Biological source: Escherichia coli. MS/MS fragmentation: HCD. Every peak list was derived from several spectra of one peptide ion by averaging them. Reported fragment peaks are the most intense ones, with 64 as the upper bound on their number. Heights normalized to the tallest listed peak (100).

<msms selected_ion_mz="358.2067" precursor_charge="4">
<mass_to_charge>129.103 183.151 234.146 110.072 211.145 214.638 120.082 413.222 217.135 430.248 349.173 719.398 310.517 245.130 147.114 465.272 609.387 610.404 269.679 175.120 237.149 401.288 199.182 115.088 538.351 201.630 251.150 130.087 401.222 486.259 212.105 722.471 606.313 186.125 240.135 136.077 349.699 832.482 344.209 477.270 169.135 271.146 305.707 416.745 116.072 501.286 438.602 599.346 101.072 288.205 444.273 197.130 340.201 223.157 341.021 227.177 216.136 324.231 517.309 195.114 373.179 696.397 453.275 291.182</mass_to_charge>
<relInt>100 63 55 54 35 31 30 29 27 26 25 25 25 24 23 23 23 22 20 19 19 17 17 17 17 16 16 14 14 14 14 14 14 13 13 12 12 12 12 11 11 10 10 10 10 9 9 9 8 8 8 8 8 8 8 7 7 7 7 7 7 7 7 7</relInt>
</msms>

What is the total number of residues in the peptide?
Its length is 13 residues.

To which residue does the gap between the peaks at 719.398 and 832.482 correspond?
Between the peaks lies a gap of 113.084, matching leucine or isoleucine (L/I), for which the residue mass is 113.084.

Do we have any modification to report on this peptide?
Yes, as follows: deamidation on N11.

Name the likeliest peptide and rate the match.
1) GKPFAPLLEKN[+0.9840]SK | very high

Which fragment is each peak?
120.082 = immonium F; 129.103 = y1-H2O; 130.087 = y1-NH3; 147.114 = y1; 186.125 = b2; 216.136 = y2-H2O; 234.146 = y2; 310.517 = y8 3+; 324.231 = int PLL; 349.173 = y3; 373.179 = int EKN[+0.9840]; 413.222 = b4-NH3; 416.745 = y7 2+; 430.248 = b4; 453.275 = int PLLE; 465.272 = y8 2+; 477.270 = y4; 486.259 = int LEKN[+0.9840]; 501.286 = b5; 606.313 = y5; 696.397 = int PLLEKN[+0.9840]; 719.398 = y6; 832.482 = y7

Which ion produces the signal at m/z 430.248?
m/z 430.248 corresponds to b4, i.e. the first 4 residues (GKPF), charge 1+.